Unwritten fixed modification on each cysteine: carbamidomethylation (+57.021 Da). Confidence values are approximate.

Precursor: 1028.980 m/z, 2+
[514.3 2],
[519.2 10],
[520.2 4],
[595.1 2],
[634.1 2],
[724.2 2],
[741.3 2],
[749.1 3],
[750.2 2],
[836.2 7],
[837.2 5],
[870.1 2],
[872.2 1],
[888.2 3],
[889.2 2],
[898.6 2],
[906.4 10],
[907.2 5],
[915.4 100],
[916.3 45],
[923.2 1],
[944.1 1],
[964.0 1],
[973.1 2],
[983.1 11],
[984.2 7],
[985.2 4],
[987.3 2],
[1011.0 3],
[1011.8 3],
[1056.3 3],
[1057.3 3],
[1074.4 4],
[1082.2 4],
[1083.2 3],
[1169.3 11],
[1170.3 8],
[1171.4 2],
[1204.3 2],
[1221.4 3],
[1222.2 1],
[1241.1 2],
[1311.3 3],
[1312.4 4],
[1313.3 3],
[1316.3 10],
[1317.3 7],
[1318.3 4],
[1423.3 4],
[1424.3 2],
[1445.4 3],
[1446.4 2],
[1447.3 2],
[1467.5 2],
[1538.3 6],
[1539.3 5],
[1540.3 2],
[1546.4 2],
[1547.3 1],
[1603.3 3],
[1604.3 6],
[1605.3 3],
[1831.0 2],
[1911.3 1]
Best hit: INPEGTEFSVFSDDPQFK
Confidence: almost certain
Molecular formula: C93H133N21O32
Matched intensity: 66%
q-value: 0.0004
Source protein: SMP-30/Gluconolactonase/LRE-like region domain-containing protein (KP509_22G062100, A0A8T2S8X6)
Protein positions: 181-198
Taxon: Ceratopteris richardii
Assignments:
[514.3 2] "n/a",
[519.2 10] "y4",
[520.2 4] "y4 13C",
[595.1 2] "n/a",
[634.1 2] "y5",
[724.2 2] "n/a",
[741.3 2] "n/a",
[749.1 3] "y6",
[750.2 2] "n/a",
[836.2 7] "y7",
[837.2 5] "n/a",
[870.1 2] "b8-H2O",
[872.2 1] "n/a",
[888.2 3] "b8",
[889.2 2] "n/a",
[898.6 2] "n/a",
[906.4 10] "y16-H2O++",
[907.2 5] "n/a",
[915.4 100] "y16++",
[916.3 45] "n/a",
[923.2 1] "n/a",
[944.1 1] "n/a",
[964.0 1] "n/a",
[973.1 2] "n/a",
[983.1 11] "y8",
[984.2 7] "y8 13C",
[985.2 4] "n/a",
[987.3 2] "n/a",
[1011.0 3] "n/a",
[1011.8 3] "n/a",
[1056.3 3] "b10-H2O",
[1057.3 3] "b10-NH3",
[1074.4 4] "b10",
[1082.2 4] "y9",
[1083.2 3] "y9 13C",
[1169.3 11] "y10",
[1170.3 8] "y10 13C",
[1171.4 2] "n/a",
[1204.3 2] "n/a",
[1221.4 3] "b11",
[1222.2 1] "b11 13C",
[1241.1 2] "n/a",
[1311.3 3] "n/a",
[1312.4 4] "n/a",
[1313.3 3] "n/a",
[1316.3 10] "y11",
[1317.3 7] "y11 13C",
[1318.3 4] "n/a",
[1423.3 4] "b13",
[1424.3 2] "b13 13C",
[1445.4 3] "y12",
[1446.4 2] "y12 13C",
[1447.3 2] "n/a",
[1467.5 2] "n/a",
[1538.3 6] "b14",
[1539.3 5] "b14 13C",
[1540.3 2] "n/a",
[1546.4 2] "y13",
[1547.3 1] "y13 13C",
[1603.3 3] "y14",
[1604.3 6] "n/a",
[1605.3 3] "n/a",
[1831.0 2] "n/a",
[1911.3 1] "n/a"

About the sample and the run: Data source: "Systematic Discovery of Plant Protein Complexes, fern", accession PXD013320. The sample comes from Ceratopteris richardii. Native protein complexes of fern (Ceratopteris richardii) frond extract were separated by size exclusion chromatography to profile co-fractionating proteins. Runs are consecutive fractions of a single separation, with no treatment comparison. The sample: run type: fraction series; material: frond extract; extract: native extract, size exclusion chromatography. Enzyme: trypsin. These spectra were measured on Orbitrap Fusion. Fragment tolerance: 0.5 m/z.